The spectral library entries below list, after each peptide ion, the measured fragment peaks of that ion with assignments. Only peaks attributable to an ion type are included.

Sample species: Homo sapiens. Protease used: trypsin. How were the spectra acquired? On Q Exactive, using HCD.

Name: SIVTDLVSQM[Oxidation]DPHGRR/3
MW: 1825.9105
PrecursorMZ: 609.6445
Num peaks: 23
110.071 10 imm H
173.128 100 a2
175.119 16 y1
201.123 44 b2
311.680 14 y5 2+
316.150 5 VTD internal
401.238 5 b4
429.234 6 IVTD internal
448.241 5 PHGR internal
478.159 7 SQM[Oxidation]D internal
550.256 6 y9 2+
567.791 5 y10-CH4SO 2+
599.790 8 y10 2+
605.327 6 y5-NH3
622.351 45 y5
624.330 8 y11-CH4SO 2+
656.330 13 y11 2+
681.843 8 y12-CH4SO 2+
713.845 12 y12 2+
732.369 24 y13-CH4SO 2+
764.368 31 y13 2+
781.904 39 y14-CH4SO 2+
813.903 40 y14 2+
Estimated confidence: secure

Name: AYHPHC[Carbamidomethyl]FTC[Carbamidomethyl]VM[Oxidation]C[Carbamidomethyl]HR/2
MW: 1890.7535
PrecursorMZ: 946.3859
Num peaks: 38
110.071 73 imm H
175.119 21 y1
207.124 7 HP-CO internal
235.119 41 HP internal
312.177 6 y2
354.154 31 b3-H2O
372.166 100 b3
395.148 6 PHC[Carbamidomethyl] internal
472.208 3 y3
578.284 3 a5
606.275 3 b5
619.243 3 y4
643.743 8 y9 2+
680.276 19 y10-CH4SO 2+
712.276 20 y10 2+
728.803 43 y11-CH4SO 2+
751.800 3 y11-H2O 2+
752.291 3 y11-NH3 2+
760.802 52 y11 2+
766.305 3 b6
797.336 11 y12-CH4SO 2+
814.342 3 y6-CH4SO
820.330 14 y12-H2O 2+
829.334 8 y12 2+
878.340 6 y6
914.382 90 p-CH4SO 2+
937.371 3 p-H2O 2+
937.870 9 p-NH3 2+
979.383 6 y7
1062.460 15 y8-CH4SO
1126.457 14 y8
1222.490 28 y9-CH4SO
1286.489 23 y9
1359.552 19 y10-CH4SO
1423.545 10 y10
1456.600 98 y11-CH4SO
1503.573 6 y11-NH3
1520.598 51 y11
Estimated confidence: secure

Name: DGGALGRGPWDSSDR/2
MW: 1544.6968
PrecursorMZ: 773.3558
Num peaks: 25
112.087 2 imm R-NH3
158.092 2 y1-NH3
175.119 30 y1
230.077 6 b3
273.118 4 y2-NH3
301.114 9 b4
414.198 2 b5
447.181 2 y4-NH3
464.209 49 y4
579.233 1 y5
614.783 2 y11-NH3 2+
627.319 7 b7
706.834 4 y14-H2O 2+
715.840 100 y14 2+
764.345 14 p-H2O 2+
764.844 20 p-NH3 2+
862.367 5 y7
919.388 17 y8
967.473 10 b10
1082.498 47 b11
1115.482 12 y10-NH3
1169.527 1 b12
1228.567 4 y11-NH3
1256.559 6 b13
1371.589 22 b14
Estimated confidence: secure